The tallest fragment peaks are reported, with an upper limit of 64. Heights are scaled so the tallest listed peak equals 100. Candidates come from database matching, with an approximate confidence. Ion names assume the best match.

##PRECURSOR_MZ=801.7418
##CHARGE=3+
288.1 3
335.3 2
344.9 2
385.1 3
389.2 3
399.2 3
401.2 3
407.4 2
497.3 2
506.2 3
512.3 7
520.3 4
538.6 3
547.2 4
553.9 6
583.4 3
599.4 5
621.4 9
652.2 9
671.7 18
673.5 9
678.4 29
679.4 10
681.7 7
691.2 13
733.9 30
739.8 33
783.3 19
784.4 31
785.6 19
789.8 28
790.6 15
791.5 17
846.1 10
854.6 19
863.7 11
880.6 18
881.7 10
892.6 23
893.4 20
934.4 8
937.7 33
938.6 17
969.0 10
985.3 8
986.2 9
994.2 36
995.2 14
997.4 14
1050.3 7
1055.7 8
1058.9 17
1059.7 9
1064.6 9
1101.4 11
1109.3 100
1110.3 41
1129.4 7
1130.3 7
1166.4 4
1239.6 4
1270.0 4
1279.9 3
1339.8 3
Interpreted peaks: 621.4 is y5; 678.4 is y6; 791.5 is y7; 892.6 is y8; 1339.8 is y12; 783.3 is y14++; 880.6 is y16++; 937.7 is y17++; 994.2 is y18++; 1058.9 is y19++; 1109.3 is y20++; 288.1 is b3; 1064.6 is b10; 583.4 is b11++; 1279.9 is b12; 691.2 is b13++; 863.7 is b16++; 1055.7 is b20++; 1129.4 is b21++; 399.2 is b4-H2O; 934.4 is b9-NH3; 854.6 is b16-H2O++; 389.2 is a4; 673.5 is a7; 679.4 is y6 isotope
What it could be:
#1 SVTELNGDIITNTMTLGDIVFK with a sodium ion in place of a proton (+21.982 Da); the site is not settled (high)
Observed mass: 2402.204 Da

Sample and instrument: Organisms in this study: Homo sapiens and Mus musculus. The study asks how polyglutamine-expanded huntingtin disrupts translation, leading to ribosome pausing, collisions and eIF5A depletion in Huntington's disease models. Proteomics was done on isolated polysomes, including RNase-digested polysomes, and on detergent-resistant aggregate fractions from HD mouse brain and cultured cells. Sample details: method: CID, ion trap MS/MS peak list (MaxQuant). Digestion: trypsin. The fragment scans are low resolution (about ±0.5 m/z).